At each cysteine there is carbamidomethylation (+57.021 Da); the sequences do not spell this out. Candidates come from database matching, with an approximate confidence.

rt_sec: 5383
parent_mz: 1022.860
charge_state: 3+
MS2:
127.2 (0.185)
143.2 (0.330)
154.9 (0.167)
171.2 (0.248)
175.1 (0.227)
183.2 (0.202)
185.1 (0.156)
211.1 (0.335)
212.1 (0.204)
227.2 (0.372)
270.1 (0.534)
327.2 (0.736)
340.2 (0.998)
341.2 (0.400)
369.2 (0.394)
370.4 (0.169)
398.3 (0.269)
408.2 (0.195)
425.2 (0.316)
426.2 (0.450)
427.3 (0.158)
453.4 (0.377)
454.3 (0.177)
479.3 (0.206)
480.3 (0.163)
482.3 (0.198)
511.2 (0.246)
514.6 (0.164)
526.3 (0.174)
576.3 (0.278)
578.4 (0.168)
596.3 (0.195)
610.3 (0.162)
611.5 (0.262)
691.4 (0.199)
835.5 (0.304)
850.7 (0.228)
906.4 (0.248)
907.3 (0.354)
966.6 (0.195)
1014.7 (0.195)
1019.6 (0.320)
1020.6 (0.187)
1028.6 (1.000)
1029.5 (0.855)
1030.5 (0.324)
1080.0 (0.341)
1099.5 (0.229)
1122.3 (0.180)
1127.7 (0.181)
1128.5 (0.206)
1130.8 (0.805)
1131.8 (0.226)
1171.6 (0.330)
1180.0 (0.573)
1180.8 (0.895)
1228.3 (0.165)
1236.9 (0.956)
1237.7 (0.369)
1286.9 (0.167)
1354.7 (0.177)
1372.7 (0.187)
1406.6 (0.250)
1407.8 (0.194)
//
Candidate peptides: {"AVGPGDVIVTTEVEHHANLVPWQELAER": "90%"}
Molecular formula: C136H212N38O43; Cleavages seen: 9 of 27; Species: Mycolicibacterium smegmatis; Order taken from the database: A1-V2, G3-V7, V9-T10, T11-E14, H15-A17, N18-L19, P21-E27
Peak labels: 175.1 is y1, 1028.6 is y8, 1127.7 is y9, 1354.7 is y11, 850.7 is y14^2+, 1080.0 is y18^2+, 1180.0 is y20^2+, 171.2 is b2, 596.3 is b7, 479.3 is b6-H2O, 578.4 is b7-H2O, 691.4 is b8-H2O, 143.2 is a2

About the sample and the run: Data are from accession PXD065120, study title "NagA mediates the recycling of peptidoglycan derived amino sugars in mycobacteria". Origin (species): Mycolicibacterium smegmatis. Recorded for this sample: material: whole cells; medium: Middlebrook 7H9; time: mid-exponential phase (OD600 0.8); genotype: wild type. Digestion was done with trypsin. Note that the instrument was Orbitrap Fusion. MS2 resolution: low (0.5 m/z tolerance).